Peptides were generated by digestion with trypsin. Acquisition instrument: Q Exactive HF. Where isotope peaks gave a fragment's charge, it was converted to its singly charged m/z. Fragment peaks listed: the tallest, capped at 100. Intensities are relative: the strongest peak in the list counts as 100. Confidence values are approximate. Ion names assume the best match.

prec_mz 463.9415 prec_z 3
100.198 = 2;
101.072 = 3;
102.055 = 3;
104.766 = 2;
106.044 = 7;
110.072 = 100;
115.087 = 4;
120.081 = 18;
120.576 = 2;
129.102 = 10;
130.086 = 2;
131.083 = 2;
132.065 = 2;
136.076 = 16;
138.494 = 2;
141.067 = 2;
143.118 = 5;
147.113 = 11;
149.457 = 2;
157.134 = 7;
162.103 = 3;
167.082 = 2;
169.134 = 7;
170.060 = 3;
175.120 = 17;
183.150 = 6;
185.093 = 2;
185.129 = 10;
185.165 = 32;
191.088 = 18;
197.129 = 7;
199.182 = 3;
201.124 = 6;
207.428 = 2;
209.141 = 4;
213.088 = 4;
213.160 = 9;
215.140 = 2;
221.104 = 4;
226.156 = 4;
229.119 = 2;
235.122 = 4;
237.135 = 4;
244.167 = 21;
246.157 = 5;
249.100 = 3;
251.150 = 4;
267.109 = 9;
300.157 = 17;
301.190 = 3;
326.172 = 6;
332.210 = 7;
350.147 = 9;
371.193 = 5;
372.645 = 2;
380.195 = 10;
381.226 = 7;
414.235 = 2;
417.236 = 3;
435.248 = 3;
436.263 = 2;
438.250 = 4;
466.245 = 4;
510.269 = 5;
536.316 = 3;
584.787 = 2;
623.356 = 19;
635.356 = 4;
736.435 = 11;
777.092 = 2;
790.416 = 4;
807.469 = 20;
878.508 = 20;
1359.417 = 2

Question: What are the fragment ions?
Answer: 147.113 = y1 +K | 244.167 = y2 +P | 381.226 = y3 +H | 510.269 = y4 +E | 623.356 = y5 +L | 736.435 = y6 +I | 807.469 = y7 +A | 878.508 = y8 +A | 213.160 = b2 +VL | 129.102 = y1-H2O | 130.086 = y1-NH3 | 226.156 = y2-H2O | 185.165 = a2 | 157.134 = int. LA-CO | 185.129 = int. LA | 201.124 = int. DI-CO | 229.119 = int. DI | 235.122 = int. HP | 249.100 = int. EH-H2O | 267.109 = int. EH | 300.157 = int. LAD | 371.193 = int. ADIA | 380.195 = int. LEH | 102.055 = imm(E) | 110.072 = imm(H)

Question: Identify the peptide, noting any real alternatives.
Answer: VLADIAAILEHPK
Estimated probability: 99%
Could also be: nothing close

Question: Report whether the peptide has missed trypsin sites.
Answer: Count: 0.

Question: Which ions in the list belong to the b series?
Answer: b2.

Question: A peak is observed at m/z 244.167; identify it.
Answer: That peak, m/z 244.167, is y2: the last 2 residues (PK), charge 1+.

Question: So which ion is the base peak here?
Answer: The peak at m/z 110.072 is the ion imm(H), which here means the immonium ion of histidine.